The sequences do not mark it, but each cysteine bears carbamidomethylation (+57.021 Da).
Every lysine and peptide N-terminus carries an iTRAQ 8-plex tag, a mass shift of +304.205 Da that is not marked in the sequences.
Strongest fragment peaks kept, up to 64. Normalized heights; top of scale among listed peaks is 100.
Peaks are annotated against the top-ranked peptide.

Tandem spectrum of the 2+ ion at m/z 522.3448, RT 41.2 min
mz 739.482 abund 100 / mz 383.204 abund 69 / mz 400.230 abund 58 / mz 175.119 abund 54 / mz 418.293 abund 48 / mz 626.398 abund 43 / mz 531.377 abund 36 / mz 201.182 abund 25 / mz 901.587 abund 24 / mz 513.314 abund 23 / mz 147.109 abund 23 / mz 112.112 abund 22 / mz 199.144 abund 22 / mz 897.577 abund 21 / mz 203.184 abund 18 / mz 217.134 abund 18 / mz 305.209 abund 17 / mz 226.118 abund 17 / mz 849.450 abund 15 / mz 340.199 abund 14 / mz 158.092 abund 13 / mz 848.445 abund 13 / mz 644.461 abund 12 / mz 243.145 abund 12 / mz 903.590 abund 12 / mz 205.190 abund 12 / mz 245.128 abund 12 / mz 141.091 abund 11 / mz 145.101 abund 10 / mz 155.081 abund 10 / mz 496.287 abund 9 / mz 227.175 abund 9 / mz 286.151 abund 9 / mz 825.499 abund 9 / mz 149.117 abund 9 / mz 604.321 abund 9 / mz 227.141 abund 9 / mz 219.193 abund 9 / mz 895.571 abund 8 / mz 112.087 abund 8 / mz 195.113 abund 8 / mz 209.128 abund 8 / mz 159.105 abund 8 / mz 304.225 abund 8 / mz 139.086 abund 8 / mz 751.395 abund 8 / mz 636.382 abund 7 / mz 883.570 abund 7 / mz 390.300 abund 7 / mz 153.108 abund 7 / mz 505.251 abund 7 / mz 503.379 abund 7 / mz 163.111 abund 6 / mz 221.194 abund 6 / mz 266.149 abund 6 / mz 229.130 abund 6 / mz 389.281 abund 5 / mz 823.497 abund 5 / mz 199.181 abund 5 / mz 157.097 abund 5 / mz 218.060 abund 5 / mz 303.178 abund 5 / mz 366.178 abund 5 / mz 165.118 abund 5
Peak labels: 383.204: y4-NH3, 400.230: y4, 175.119: y1, 418.293: b1, 626.398: y6, 531.377: b2, 513.314: y5, 226.118: int. PGA, 158.092: y1-NH3, 644.461: b3, 496.287: y5-NH3, 286.151: y3-NH3, 112.087: Imm-R-NH3, 390.300: a1, 229.130: y2-NH3, 303.178: y3
Interpretation: LLLPGAR
Estimated probability: 95%
PTMs: only the fixed ones | Monoisotopic mass: 1042.6806 Da | Bonds covered: 5 of 6 | Precursor neutral mass: 1042.675 Da

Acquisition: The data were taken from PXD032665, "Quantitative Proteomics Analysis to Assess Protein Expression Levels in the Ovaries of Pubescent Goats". The sample originates from Capra hircus. Recorded for this sample: strain: Anhui white goat; material: ovary; itraq mix: prepubertal and pubertal ovaries. Peptides were generated by digestion with trypsin. MS/MS acquired on Q Exactive HF.